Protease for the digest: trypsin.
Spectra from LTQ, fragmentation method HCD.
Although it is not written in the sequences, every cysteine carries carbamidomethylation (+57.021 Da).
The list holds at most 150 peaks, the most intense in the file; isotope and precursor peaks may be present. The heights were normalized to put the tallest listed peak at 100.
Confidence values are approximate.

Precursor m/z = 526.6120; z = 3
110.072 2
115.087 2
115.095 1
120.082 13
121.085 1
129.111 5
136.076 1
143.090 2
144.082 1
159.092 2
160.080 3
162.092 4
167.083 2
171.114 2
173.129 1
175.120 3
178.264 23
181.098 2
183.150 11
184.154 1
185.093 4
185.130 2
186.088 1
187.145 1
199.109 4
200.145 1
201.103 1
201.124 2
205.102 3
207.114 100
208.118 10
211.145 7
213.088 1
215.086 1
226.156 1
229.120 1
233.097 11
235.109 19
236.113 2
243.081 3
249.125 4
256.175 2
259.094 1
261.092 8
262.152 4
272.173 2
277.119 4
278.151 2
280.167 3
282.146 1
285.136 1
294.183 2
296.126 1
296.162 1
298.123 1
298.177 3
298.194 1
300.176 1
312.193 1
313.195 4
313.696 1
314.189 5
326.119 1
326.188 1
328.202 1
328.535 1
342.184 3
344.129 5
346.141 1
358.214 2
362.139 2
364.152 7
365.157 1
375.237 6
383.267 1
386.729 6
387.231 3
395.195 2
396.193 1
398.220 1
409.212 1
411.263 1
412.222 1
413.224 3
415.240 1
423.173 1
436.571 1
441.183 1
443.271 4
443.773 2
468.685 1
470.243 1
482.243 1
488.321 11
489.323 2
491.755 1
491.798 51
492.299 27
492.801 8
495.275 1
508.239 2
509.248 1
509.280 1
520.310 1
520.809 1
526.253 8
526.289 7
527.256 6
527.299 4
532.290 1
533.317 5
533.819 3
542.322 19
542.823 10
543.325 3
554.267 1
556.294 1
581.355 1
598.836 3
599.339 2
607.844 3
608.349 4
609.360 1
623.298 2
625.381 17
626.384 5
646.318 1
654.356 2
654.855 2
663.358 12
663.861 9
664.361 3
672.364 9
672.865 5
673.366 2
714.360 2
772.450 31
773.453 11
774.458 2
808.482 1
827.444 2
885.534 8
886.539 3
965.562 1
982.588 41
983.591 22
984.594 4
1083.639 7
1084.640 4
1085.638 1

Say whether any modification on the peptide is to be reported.
No reportable modification.

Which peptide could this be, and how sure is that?
SFEMTPIFHLLSR
Posterior probability: 99%

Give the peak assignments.
175.120 (y1), 262.152 (y2), 375.237 (y3), 488.321 (y4), 625.381 (y5), 313.195 (y5(2+)), 772.450 (y6), 386.729 (y6(2+)), 885.534 (y7), 443.271 (y7(2+)), 982.588 (y8), 491.798 (y8(2+)), 1083.639 (y9), 542.322 (y9(2+)), 607.844 (y10(2+)), 672.364 (y11(2+)), 235.109 (b2), 364.152 (b3), 358.214 (y3-NH3), 608.349 (y5-NH3), 965.562 (y8-NH3), 533.317 (y9-H2O(2+)), 598.836 (y10-H2O(2+)), 663.358 (y11-H2O(2+)), 346.141 (b3-H2O), 207.114 (a2), 171.114 (int. TP-CO), 173.129 (int. LS-CO), 181.098 (int. TP-H2O), 183.150 (int. PI-CO), 199.109 (int. TP), 201.124 (int. LS), 205.102 (int. MT-CO), 211.145 (int. PI), 215.086 (int. MT-H2O), 233.097 (int. MT), 243.081 (int. EM-H2O), 249.125 (int. FE-CO), 261.092 (int. EM), 277.119 (int. FE), 285.136 (int. FH), 294.183 (int. TPI-H2O), 312.193 (int. TPI), 344.129 (int. EMT-H2O), 362.139 (int. EMT), 398.220 (int. IFH), 495.275 (int. PIFH), 110.072 (H immonium), 120.082 (F immonium), 121.085 (F immonium M+1), 184.154 (int. PI-CO M+1), 208.118 (a2 M+1), 236.113 (b2 M+1), 313.696 (y5(2+) M+1), 365.157 (b3 M+1), 387.231 (y6(2+) M+1), 443.773 (y7(2+) M+1), 489.323 (y4 M+1), 492.299 (y8(2+) M+1), 492.801 (y8(2+) M+2), 533.819 (y9-H2O(2+) M+1), 542.823 (y9(2+) M+1), 543.325 (y9(2+) M+2), 599.339 (y10-H2O(2+) M+1), 626.384 (y5 M+1), 663.861 (y11-H2O(2+) M+1), 664.361 (y11-H2O(2+) M+2), 672.865 (y11(2+) M+1), 673.366 (y11(2+) M+2), 773.453 (y6 M+1), 774.458 (y6 M+2), 886.539 (y7 M+1), 983.591 (y8 M+1), 984.594 (y8 M+2), 1084.640 (y9 M+1), 1085.638 (y9 M+2)

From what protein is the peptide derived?
Probable adenylate cyclase protein (RHE_CH02493, Q2K7B6), residues 94 to 106.

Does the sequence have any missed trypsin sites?
Count: 0.

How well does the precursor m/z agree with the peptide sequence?
Calculation gives m/z 526.6097, hence an error of +4.4 ppm.